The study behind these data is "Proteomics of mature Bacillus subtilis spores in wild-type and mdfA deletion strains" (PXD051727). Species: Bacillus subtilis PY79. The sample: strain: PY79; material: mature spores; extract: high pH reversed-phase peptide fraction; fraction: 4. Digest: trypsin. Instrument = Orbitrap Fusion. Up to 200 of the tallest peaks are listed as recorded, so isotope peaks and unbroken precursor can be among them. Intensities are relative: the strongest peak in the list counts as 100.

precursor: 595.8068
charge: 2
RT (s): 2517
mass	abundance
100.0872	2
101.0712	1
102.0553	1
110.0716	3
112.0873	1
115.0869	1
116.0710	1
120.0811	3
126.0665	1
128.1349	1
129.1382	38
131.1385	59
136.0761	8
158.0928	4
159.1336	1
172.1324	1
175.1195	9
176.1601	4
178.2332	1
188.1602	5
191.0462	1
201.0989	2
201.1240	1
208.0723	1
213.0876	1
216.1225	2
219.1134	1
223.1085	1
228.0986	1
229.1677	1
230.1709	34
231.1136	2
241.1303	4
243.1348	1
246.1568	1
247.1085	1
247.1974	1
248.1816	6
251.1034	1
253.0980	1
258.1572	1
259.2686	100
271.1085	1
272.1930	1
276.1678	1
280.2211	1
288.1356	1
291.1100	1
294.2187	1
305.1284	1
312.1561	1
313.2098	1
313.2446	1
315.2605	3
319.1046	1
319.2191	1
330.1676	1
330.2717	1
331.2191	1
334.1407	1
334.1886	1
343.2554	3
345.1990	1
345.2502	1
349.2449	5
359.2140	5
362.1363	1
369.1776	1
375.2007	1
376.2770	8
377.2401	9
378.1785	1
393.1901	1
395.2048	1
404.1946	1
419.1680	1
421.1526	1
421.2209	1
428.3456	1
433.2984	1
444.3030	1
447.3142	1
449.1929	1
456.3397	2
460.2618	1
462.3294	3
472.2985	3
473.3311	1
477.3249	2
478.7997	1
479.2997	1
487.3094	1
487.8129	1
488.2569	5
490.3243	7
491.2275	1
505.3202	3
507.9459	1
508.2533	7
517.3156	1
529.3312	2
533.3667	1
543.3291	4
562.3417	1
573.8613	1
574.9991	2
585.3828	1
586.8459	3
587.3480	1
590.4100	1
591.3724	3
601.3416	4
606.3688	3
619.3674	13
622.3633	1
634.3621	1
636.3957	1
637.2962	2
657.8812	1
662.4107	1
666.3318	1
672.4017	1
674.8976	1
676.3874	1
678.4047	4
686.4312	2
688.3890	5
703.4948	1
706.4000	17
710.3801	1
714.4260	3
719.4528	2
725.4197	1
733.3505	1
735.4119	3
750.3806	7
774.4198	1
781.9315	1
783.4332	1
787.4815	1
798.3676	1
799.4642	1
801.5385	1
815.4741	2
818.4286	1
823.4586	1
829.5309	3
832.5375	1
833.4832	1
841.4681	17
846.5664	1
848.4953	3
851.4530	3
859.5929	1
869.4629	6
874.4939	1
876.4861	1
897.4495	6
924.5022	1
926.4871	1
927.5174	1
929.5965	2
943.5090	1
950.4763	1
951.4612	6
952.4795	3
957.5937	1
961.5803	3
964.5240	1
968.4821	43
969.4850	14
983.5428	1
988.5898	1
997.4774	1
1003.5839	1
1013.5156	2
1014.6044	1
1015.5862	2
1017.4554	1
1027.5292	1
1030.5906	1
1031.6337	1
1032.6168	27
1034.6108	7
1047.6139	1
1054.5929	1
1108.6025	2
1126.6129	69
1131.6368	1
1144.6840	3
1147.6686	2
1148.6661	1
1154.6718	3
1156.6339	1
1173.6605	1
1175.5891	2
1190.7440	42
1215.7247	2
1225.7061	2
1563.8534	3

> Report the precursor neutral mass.
1189.599 Da, calculated as (m/z − 1.00728) × 2.

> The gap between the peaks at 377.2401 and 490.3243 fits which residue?
The residue mass of leucine or isoleucine (L/I) is 113.0841, which matches the gap of 113.0842.

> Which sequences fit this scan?
1. [TMT6plex]-FIESYM[Oxidation]R, 0.90
2. [TMT6plex]-FLESYM[Oxidation]R, 0.05

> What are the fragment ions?
m/z 131.1385: reporter
m/z 129.1382: reporter
m/z 230.1709: whole tag
m/z 841.4681: a(5)
m/z 706.4000: b(4)
m/z 619.3674: b(3)
m/z 175.1195: y(1)
m/z 377.2401: b(1)
m/z 136.0761: imm. Y
m/z 490.3243: b(2)
m/z 508.2533: y(4)-CH4SO
m/z 750.3806: y(6)-CH4SO
m/z 869.4629: b(5)
m/z 349.2449: a(1)
m/z 688.3890: b(4)-H2O
m/z 158.0928: y(1)-NH3
m/z 678.4047: a(4)
m/z 851.4530: b(5)-H2O
m/z 120.0811: imm. F
m/z 462.3294: a(2)
m/z 591.3724: a(3)
m/z 637.2962: y(5)-CH4SO
m/z 112.0873: imm. R-NH3
m/z 258.1572: y(2)-CH4SO
m/z 421.2209: y(3)-CH4SO
m/z 128.1349: reporter
m/z 102.0553: imm. E
m/z 305.1284: y(2)-NH3

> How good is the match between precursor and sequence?
The error is -1.2 ppm, given a calculated m/z of 595.8075.

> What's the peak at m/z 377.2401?
m/z 377.2401: b(1), the first residue (F), charge 1+.

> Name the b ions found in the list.
b1, b2, b3, b4 and b5.